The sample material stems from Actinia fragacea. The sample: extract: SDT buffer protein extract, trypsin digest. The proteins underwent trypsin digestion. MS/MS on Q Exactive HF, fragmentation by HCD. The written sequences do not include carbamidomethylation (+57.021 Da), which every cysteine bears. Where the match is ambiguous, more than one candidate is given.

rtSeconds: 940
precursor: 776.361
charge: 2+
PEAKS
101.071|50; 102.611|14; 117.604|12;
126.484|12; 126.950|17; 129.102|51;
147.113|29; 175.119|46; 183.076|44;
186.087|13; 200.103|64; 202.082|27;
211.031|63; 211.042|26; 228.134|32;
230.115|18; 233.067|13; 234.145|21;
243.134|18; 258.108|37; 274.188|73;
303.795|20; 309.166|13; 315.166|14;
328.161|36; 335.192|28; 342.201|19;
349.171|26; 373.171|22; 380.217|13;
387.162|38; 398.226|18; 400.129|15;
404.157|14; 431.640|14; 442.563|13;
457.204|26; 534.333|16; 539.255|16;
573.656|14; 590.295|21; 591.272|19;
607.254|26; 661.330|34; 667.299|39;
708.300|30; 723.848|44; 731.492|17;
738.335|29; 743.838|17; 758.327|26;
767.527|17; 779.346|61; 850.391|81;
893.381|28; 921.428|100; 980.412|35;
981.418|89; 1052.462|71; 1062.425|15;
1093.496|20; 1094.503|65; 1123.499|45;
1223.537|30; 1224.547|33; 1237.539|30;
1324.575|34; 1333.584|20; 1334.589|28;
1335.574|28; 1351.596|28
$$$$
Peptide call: INSNAMAASTNQDSK
Match probability: 0.99
Mods: none | Calculated monoisotopic mass: 1550.6995 Da | Cleavages seen: 11 of 14 | Protein match: Double-stranded RNA-binding protein Staufen homolog 2-like (LOC116286494, A0A6P8GZE2) | Residues: 210-224 | Precursor neutral mass: 1550.707 Da
Peak annotations:
921.428	y9
850.391	y8
1052.462	y10
779.346	y7
129.102	y1-H2O
101.071	imm Q
1123.499	y11
387.162	int NSNA
1324.575	y13
228.134	b2
1237.539	y12
147.113	y1
349.171	y3
234.145	y2
591.272	y5
230.115	int AAS
404.157	int SNAM
315.166	b3